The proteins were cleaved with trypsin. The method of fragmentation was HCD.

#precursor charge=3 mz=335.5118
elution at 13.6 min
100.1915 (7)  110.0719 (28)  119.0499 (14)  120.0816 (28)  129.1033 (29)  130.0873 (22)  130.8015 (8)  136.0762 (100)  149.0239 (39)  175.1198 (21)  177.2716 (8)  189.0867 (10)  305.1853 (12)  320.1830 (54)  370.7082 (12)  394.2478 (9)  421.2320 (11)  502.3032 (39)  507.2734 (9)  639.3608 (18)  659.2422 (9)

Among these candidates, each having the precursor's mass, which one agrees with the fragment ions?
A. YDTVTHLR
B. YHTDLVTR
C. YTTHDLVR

C, peptide YTTHDLVR. Matching the b and y ions to the spectrum gives 2 for A, 2 for B and 6 for C.

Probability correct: 99%
Explained peaks: y1 = 175.1198, y4 = 502.3032, y5 = 639.3608, y5++ = 320.1830, y6++ = 370.7082, y7++ = 421.2320, imm(H) = 110.0719, imm(Y) = 136.0762